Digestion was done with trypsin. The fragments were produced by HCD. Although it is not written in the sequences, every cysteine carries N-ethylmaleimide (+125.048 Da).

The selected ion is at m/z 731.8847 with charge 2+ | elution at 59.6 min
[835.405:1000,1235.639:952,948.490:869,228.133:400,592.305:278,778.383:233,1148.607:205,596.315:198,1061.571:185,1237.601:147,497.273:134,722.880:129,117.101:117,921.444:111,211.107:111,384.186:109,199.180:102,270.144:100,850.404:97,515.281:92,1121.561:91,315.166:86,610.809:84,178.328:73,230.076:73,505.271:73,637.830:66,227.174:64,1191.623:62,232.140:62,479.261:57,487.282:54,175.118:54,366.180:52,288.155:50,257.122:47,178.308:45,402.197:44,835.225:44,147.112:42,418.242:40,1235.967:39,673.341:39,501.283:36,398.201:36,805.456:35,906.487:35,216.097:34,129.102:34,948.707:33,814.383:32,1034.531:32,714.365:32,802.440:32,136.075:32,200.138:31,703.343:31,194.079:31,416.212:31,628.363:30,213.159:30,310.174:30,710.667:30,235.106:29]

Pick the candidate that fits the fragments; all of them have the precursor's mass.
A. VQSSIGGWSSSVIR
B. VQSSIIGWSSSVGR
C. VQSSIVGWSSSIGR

Selected: B, VQSSIIGWSSSVGR. Compare the matched b and y ions: 9 for A, 16 for B and 10 for C.

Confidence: 99%
Ion assignments:
175.118 y1
232.140 y2
418.242 y4
505.271 y5
592.305 y6
778.383 y7
835.405 y8
948.490 y9
1061.571 y10
1148.607 y11
1235.639 y12
228.133 b2
315.166 b3
402.197 b4
515.281 b5
628.363 b6
673.341 y13-H2O++
211.107 b2-NH3
384.186 b4-H2O
497.273 b5-H2O
200.138 a2
722.880 prec-H2O++
199.180 internal II-CO
216.097 internal QS
227.174 internal II
270.144 internal SSI-H2O
288.155 internal SSI
416.212 internal QSSI